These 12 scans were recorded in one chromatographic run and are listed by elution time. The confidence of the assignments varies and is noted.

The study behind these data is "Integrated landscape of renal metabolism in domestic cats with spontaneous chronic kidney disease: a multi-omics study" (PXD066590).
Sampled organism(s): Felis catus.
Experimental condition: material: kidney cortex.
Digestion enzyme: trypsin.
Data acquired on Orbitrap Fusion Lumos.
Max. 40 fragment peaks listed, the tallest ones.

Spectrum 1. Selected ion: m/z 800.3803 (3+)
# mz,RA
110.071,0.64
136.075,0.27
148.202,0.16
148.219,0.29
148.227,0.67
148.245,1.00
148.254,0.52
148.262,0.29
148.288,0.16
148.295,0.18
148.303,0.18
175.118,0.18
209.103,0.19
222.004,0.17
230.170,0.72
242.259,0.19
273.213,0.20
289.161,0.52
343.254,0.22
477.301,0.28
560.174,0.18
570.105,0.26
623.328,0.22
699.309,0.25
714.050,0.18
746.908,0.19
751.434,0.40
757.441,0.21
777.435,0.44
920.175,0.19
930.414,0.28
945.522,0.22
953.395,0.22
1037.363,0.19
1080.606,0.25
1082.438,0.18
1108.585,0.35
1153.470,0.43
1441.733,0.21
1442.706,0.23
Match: (tmt)-MTTLTPAYHAESYSPDDNR selected as M+1
Confidence: 90%
Peak labels: 175.118: y1 | 289.161: y2 | 953.395: y8 | 1082.438: y9 | 1153.470: y10 | 777.435: b5 | 945.522: b7 | 1108.585: b8 | 623.328: b9^2+ | 110.071: imm H | 136.075: imm Y | 230.170: cleaved tag

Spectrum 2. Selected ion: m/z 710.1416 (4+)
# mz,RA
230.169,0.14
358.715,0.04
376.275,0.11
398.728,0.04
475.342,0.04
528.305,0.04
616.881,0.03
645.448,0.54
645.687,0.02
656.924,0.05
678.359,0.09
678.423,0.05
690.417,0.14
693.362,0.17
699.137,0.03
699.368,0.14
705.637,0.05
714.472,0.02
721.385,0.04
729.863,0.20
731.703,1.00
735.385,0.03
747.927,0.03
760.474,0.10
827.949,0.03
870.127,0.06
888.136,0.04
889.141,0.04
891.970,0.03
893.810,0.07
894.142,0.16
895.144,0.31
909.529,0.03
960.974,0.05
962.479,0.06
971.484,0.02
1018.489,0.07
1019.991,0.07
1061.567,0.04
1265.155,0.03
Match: (tmt)-TTQRPLEQC(cam)DFK(tmt)DN(deam)GLVK(tmt)
Confidence: 99%
Peak labels: 376.275: y1 | 475.342: y2 | 645.448: y4 | 760.474: y5 | 616.881: y7^2+ | 690.417: y8^2+ | 747.927: y9^2+ | 827.949: y10^2+ | 891.970: y11^2+ | 1061.567: y14^2+ | 358.715: b4^2+ | 528.305: b7^2+ | 729.863: b10^2+ | 693.362: b13^3+ | 731.703: b14^3+ | 398.728: b5-17^2+ | 909.529: b6-17 | 705.637: prec-18^4+ | 735.385: DFK(tmt)D internal | 230.169: cleaved tag

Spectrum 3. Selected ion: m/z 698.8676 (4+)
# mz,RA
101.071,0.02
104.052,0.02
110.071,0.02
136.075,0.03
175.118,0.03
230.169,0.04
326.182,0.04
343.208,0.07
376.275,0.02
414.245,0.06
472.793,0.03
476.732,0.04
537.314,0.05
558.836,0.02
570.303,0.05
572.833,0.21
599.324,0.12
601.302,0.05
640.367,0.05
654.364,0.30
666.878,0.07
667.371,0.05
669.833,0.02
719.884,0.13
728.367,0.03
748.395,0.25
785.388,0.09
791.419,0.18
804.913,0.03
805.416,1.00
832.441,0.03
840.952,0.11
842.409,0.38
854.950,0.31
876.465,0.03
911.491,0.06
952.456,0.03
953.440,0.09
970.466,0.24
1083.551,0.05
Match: (tmt)-EEVK(tmt)EAYMGNVLQGGEGQAPAR selected as M+1
Confidence: 99%
Peak labels: 175.118: y1 | 343.208: y3 | 414.245: y4 | 599.324: y6 | 728.367: y7 | 785.388: y8 | 842.409: y9 | 970.466: y10 | 1083.551: y11 | 472.793: b4^2+ | 537.314: b5^2+ | 572.833: b6^2+ | 654.364: b7^2+ | 719.884: b8^2+ | 748.395: b9^2+ | 805.416: b10^2+ | 854.950: b11^2+ | 911.491: b12^2+ | 326.182: y3-17 | 952.456: y10-18 | 953.440: y10-17 | 476.732: y10-18^2+ | 101.071: imm Q | 104.052: imm M | 136.075: imm Y | 230.169: cleaved tag

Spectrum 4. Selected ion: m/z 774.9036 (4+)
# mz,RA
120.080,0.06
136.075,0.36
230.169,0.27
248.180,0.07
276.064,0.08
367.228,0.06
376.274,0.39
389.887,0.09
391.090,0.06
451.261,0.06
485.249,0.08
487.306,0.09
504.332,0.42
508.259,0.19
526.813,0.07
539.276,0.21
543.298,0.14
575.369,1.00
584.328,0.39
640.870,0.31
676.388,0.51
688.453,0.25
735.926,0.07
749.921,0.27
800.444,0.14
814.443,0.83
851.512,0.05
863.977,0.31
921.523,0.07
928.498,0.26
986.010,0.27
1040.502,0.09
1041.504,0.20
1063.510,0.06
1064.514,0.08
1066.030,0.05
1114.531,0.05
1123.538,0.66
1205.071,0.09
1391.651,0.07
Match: (tmt)-HGDGVK(tmt)DIAFEVEDC(cam)DYIAQK(tmt)
Confidence: 75%
Peak labels: 376.274: y1 | 504.332: y2 | 575.369: y3 | 688.453: y4 | 851.512: y5 | 367.228: b1 | 539.276: b3 | 526.813: b6^2+ | 584.328: b7^2+ | 389.887: b7^3+ | 640.870: b8^2+ | 676.388: b9^2+ | 451.261: b9^3+ | 749.921: b10^2+ | 814.443: b11^2+ | 543.298: b11^3+ | 863.977: b12^2+ | 928.498: b13^2+ | 986.010: b14^2+ | 1066.030: b15^2+ | 1123.538: b16^2+ | 1205.071: b17^2+ | 487.306: y2-17 | 1114.531: b16-18^2+ | 276.064: DC(cam) internal | 391.090: DC(cam)D internal | 120.080: imm F | 136.075: imm Y | 230.169: cleaved tag

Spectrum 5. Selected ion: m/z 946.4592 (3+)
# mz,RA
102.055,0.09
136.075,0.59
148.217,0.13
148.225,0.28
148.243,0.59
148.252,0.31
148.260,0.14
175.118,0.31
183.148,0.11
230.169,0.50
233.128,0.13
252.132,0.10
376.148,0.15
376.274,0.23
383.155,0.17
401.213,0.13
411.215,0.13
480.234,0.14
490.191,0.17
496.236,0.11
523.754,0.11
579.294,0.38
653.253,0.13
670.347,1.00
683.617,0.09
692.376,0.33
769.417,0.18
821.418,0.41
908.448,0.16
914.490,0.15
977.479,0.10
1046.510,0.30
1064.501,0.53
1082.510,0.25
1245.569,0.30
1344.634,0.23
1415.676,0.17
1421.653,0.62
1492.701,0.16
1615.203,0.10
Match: (tmt)-YADIESSSYVAPYDNYVPTAPER selected as M+1
Confidence: 99%
Peak labels: 175.118: y1 | 401.213: y3 | 670.347: y6 | 769.417: y7 | 1046.510: y9 | 1421.653: y12 | 1492.701: y13 | 579.294: b3 | 692.376: b4 | 821.418: b5 | 908.448: b6 | 1082.510: b8 | 1245.569: b9 | 1344.634: b10 | 1415.676: b11 | 977.479: b7-18 | 1064.501: b8-18 | 376.148: PYD internal | 490.191: PYDN internal | 496.236: PTAPE internal | 653.253: PYDNY internal | 102.055: imm E | 136.075: imm Y | 230.169: cleaved tag

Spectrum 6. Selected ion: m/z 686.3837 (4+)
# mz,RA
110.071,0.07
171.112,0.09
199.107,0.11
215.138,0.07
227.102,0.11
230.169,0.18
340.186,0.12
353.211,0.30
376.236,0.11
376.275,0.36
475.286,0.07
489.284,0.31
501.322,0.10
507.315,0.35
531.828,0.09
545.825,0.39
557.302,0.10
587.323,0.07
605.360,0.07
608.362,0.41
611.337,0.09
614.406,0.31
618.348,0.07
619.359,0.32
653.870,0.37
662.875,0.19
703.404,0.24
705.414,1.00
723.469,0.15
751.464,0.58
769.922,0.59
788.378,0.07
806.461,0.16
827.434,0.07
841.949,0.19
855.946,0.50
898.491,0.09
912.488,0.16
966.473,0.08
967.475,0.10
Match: (tmt)-GITLHPELFSVDN(deam)GLLTPTMK(tmt)
Confidence: 98%
Peak labels: 376.275: y1 | 507.315: y2 | 608.362: y3 | 705.414: y4 | 353.211: y4^2+ | 806.461: y5 | 501.322: b3 | 614.406: b4 | 751.464: b5 | 376.236: b5^2+ | 489.284: b7^2+ | 545.825: b8^2+ | 619.359: b9^2+ | 662.875: b10^2+ | 769.922: b12^2+ | 827.434: b13^2+ | 855.946: b14^2+ | 912.488: b15^2+ | 653.870: b10-18^2+ | 703.404: b11-18^2+ | 723.469: a5 | 171.112: GL internal | 199.107: TP internal | 215.138: IT internal | 227.102: PE internal | 340.186: PEL internal | 110.071: imm H | 230.169: cleaved tag

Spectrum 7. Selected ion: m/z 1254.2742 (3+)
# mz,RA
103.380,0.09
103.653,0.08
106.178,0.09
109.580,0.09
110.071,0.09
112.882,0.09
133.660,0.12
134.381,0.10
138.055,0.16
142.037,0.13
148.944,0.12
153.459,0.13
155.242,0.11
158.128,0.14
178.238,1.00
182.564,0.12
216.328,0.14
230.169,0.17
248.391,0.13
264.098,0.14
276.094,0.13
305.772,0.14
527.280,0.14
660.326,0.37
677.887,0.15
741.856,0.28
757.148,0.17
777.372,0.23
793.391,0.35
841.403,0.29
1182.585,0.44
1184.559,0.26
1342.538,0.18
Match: (tmt)-DYLGDFIEHYAQLGPSSPEQVAAAAAGAEEGGGPR selected as M+1
Confidence: 60%
Peak labels: 1184.559: y14 | 793.391: b5 | 1182.585: b8 | 660.326: b9^2+ | 741.856: b10^2+ | 777.372: b11^2+ | 841.403: b12^2+ | 110.071: imm H | 230.169: cleaved tag

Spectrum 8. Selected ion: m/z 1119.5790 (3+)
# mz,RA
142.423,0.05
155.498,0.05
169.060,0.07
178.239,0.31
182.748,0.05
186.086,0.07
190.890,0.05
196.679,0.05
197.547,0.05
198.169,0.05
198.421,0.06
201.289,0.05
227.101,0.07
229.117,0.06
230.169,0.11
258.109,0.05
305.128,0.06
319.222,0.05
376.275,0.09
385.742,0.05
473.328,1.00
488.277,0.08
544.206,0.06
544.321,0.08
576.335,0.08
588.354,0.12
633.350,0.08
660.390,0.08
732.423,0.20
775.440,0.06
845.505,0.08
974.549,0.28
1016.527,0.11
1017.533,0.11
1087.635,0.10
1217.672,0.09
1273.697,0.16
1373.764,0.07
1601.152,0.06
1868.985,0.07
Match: (tmt)-AFQGVLELEGVEGQELFYTPEMADPK(tmt) selected as M+1
Confidence: 90%
Peak labels: 376.275: y1 | 473.328: y2 | 588.354: y3 | 1016.527: y7 | 576.335: b3 | 633.350: b4 | 732.423: b5 | 845.505: b6 | 974.549: b7 | 1087.635: b8 | 1273.697: b10 | 186.086: QG internal | 227.101: PE internal | 229.117: VE internal | 258.109: QE internal | 544.206: PEMAD internal | 230.169: cleaved tag | 1017.533: y7 13C

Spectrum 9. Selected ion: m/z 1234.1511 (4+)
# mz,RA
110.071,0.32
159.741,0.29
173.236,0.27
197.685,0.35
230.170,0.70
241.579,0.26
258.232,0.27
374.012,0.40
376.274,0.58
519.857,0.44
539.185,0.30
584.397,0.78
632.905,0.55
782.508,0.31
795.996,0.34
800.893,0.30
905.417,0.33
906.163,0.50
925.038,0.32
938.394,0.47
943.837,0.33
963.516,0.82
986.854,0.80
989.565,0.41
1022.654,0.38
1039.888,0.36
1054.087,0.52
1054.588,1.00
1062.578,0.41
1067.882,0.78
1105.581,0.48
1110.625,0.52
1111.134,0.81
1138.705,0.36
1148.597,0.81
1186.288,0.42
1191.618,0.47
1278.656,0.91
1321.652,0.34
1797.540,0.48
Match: (tmt)-VAALPK(tmt)PEVVQEEEEIIHEDNEWGIELVSEVSEEELK(tmt) selected as M+1
Confidence: 85%
Peak labels: 376.274: y1 | 963.516: y6 | 1062.578: y7 | 1191.618: y8 | 1278.656: y9 | 584.397: b4 | 519.857: b6^2+ | 632.905: b8^2+ | 795.996: b11^2+ | 925.038: b13^2+ | 989.565: b14^2+ | 1054.087: b15^2+ | 1110.625: b16^2+ | 110.071: imm H | 230.170: cleaved tag | 1054.588: b15^2+ 13C | 1111.134: b16^2+ 13C

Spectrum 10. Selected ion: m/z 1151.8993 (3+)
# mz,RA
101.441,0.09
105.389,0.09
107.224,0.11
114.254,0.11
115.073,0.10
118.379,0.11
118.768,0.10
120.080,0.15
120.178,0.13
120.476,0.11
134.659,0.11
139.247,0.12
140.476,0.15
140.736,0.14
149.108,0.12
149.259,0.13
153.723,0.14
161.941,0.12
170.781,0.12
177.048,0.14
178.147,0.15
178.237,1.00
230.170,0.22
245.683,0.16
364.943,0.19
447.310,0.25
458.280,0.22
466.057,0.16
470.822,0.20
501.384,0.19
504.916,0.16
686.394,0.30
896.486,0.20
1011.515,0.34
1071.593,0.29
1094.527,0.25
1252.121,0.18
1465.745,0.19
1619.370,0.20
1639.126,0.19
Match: (tmt)-LDLN(deam)GNTLGEEGC(cam)EQLQEVLDGFNMAK(tmt)
Confidence: 60%
Peak labels: 447.310: y2 | 896.486: y6 | 1011.515: y7 | 458.280: b2 | 686.394: b4 | 1071.593: b8 | 120.080: imm F | 230.170: cleaved tag

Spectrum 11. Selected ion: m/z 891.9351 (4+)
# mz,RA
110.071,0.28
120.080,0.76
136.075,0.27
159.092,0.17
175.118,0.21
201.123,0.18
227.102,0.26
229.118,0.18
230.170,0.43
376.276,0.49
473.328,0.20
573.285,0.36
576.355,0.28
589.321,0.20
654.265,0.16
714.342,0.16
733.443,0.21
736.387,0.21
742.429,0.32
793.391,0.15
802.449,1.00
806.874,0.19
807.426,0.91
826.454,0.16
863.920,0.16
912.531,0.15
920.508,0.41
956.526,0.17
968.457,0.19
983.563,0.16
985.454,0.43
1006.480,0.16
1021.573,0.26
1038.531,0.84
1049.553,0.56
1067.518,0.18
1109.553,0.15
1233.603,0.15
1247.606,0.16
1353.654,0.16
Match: (tmt)-LMDFAIEVEDVEGTFGLDWEPDSSHVQLR selected as M+1
Confidence: 90%
Peak labels: 175.118: y1 | 826.454: y7 | 1038.531: y9 | 1353.654: y11 | 589.321: b3 | 736.387: b4 | 807.426: b5 | 920.508: b6 | 1049.553: b7 | 201.123: EV-28 internal | 227.102: EP internal | 229.118: EV internal | 110.071: imm H | 120.080: imm F | 159.092: imm W | 230.170: cleaved tag

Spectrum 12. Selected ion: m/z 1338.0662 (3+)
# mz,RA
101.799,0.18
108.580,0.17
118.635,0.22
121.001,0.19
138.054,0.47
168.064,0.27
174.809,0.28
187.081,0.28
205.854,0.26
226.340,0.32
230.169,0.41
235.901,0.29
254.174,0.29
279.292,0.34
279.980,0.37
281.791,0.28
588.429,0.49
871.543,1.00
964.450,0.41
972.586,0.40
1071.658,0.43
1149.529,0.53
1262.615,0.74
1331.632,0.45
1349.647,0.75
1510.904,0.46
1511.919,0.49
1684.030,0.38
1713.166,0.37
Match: (tmt)-ASFANEDGQISPGSLLLAGAIAGMPAASLVTPADVIK(tmt) selected as M+1
Confidence: 90%
Peak labels: 588.429: y3 | 871.543: y6 | 972.586: y7 | 1071.658: y8 | 1510.904: y13 | 964.450: b7 | 1149.529: b9 | 1262.615: b10 | 1349.647: b11 | 1331.632: b11-18 | 230.169: cleaved tag | 1511.919: y13 13C